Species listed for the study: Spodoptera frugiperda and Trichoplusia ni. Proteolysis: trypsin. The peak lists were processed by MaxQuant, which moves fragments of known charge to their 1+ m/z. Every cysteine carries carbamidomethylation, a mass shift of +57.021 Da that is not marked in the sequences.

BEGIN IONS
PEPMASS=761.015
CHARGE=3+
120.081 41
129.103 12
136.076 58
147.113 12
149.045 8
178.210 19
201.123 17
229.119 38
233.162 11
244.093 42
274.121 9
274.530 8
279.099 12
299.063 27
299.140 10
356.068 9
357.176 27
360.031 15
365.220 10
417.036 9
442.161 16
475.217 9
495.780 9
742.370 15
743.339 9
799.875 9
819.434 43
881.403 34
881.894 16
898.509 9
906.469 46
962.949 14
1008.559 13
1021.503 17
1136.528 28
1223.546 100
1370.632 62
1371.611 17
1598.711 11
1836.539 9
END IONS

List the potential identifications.
IDQYYDLFSDDSPKNDAFK (confidence 99%)

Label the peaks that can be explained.
y1 at 147.113, y3 at 365.220, y7 at 819.434, y8 at 906.469, y9 at 1021.503, y10 at 1136.528, y11 at 1223.546, y12 at 1370.632, y13²⁺ at 742.370, y14 at 1598.711, y14²⁺ at 799.875, y15²⁺ at 881.403, y16²⁺ at 962.949, b2 at 229.119, b3 at 357.176, y1-H2O at 129.103, a2 at 201.123, int DQ at 244.093, int YD at 279.099, int YYD at 442.161, imm F at 120.081, imm Y at 136.076

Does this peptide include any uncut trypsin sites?
Yes, 1: after K14.